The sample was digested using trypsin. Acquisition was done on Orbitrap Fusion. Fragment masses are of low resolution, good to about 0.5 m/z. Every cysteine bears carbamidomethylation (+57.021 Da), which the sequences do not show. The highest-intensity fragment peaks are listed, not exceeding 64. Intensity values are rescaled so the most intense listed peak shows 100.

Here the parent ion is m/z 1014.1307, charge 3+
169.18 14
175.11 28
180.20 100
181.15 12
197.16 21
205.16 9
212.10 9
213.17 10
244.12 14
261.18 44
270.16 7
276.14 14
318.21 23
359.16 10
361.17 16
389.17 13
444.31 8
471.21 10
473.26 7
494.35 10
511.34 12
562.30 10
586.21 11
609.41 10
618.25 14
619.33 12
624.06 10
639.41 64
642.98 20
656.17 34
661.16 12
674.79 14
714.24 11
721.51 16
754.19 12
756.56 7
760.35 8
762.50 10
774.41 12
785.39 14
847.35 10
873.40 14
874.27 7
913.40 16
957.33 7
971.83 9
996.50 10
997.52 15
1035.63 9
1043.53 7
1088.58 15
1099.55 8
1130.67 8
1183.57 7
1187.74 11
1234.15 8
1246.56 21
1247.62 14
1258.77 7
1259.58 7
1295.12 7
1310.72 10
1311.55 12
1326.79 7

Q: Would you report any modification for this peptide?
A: Yes. The peptide carries the following: oxidation on M2 and oxidation on M27.

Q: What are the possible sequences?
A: LM[+15.9949]GASVTSDGYHIVAPDPNGEQAGYAM[+15.9949]TR (99%)

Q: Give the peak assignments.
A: b2 at 261.18, y12(2+) at 656.17, y1 at 175.11, b3 at 318.21, a4 at 361.17, y8 at 913.40, b12(2+) at 618.25, y7 at 785.39, b13(2+) at 674.79, y2 at 276.14, b4 at 389.17, y6 at 714.24, y4 at 494.35, y16(2+) at 847.35, y3(2+) at 212.10, y18(2+) or b19(2+) at 971.83, b15(2+) or y21(3+) at 760.35, y10 at 1099.55, y21-18(2+) at 1130.67, y25(2+) at 1326.79

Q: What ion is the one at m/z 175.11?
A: The peak at m/z 175.11 belongs to y1, i.e. the last residue (R), charge 1+.

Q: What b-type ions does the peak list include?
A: b2, b3, b4, b12 and b13.

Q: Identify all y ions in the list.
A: y1, y2, y3, y4, y6, y7, y8, y10, y12, y16 and y25.

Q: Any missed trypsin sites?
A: Zero missed sites.